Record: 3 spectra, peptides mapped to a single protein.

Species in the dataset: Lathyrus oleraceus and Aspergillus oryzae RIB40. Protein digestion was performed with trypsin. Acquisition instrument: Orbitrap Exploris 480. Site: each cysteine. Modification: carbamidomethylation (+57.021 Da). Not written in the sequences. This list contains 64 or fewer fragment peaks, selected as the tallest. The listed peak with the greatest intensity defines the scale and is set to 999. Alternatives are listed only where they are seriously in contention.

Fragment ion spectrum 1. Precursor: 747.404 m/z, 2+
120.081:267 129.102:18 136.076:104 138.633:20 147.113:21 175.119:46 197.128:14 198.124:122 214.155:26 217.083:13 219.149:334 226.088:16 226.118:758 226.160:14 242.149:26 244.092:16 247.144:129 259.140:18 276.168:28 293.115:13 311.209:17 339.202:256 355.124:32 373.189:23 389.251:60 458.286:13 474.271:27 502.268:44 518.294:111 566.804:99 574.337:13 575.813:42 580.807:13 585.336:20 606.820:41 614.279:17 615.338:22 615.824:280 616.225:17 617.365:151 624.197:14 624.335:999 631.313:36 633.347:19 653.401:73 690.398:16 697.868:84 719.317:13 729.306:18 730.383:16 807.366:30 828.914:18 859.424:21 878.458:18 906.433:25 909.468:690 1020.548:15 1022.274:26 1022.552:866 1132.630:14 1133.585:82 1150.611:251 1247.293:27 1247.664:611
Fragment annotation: {"F immonium": 120.081, "Y immonium": 136.076, "y1": 175.119, "int PQ-CO": 198.124, "int QL-CO": 214.155, "a2": 219.149, "int PQ": 226.118, "int QL": 242.149, "b2": 247.144, "y2-NH3": 259.140, "y2": 276.168, "int YE": 293.115, "int PQL": 339.202, "int FPQ": 373.189, "y3": 389.251, "int PQLY": 502.268, "y4": 518.294, "y9-H2O^2": 566.804, "y9^2": 575.813, "b5": 585.336, "y10-NH3^2": 615.824, "y5": 617.365, "y10^2": 624.335, "int PQLYE": 631.313, "y11^2": 697.868, "y7": 909.468, "y8": 1022.552, "y9-NH3": 1133.585, "y9": 1150.611, "y10": 1247.664}
Possible identities: {"VFPQLYEVELTR": 0.99}

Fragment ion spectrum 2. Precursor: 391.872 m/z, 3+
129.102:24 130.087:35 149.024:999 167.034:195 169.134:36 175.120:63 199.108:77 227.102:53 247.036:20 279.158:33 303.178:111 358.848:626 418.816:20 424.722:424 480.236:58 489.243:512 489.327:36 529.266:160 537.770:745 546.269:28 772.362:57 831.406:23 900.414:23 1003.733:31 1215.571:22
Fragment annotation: {"a2": 169.134, "y1": 175.120, "int PE-CO": 199.108, "int PE": 227.102, "y2": 303.178, "y8^3": 358.848, "y6^2": 424.722, "y7-H2O^2": 480.236, "b4": 489.243, "y4": 529.266, "y8^2": 537.770, "int PEYR": 546.269, "int PEYRPE": 772.362, "y6-NH3": 831.406}
Possible identities: {"VPEYRPEQR": 0.99}

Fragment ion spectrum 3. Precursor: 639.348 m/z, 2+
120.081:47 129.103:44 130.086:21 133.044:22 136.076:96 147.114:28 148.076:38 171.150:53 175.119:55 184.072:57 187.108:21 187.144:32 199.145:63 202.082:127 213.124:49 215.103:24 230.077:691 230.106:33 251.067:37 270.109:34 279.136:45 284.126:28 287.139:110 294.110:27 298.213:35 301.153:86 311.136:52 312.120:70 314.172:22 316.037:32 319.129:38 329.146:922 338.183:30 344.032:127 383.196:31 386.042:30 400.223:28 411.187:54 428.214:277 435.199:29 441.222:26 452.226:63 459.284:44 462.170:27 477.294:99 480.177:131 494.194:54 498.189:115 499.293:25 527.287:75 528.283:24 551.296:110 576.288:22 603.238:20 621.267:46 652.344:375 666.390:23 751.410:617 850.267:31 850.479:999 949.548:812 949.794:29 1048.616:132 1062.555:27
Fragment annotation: {"Y immonium": 136.076, "int VV-CO": 171.150, "y1": 175.119, "int DV-CO": 187.108, "int VV": 199.145, "a2": 202.082, "int DV": 215.103, "b2": 230.077, "int VVV": 298.213, "a3": 301.153, "b3-H2O": 311.136, "b3-NH3": 312.120, "int DVV": 314.172, "b3": 329.146, "y2": 338.183, "b4-NH3": 411.187, "b4": 428.214, "y3-NH3": 435.199, "y3": 452.226, "b5": 527.287, "y4": 551.296, "y5": 652.344, "y6": 751.410, "y7": 850.479, "y8": 949.548, "y9": 1048.616}
Possible identities: {"NDVVVVTVNYR": 0.99}

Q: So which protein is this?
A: DNA, SC038 (AO090038000540, Q2U2A4, Aspergillus oryzae).

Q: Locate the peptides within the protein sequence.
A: NDVVVVTVNYR (287-297), VFPQLYEVELTR (572-583), VPEYRPEQR (681-689).

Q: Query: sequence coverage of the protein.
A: The peptides include 32 of the 727 residues of the protein (4%).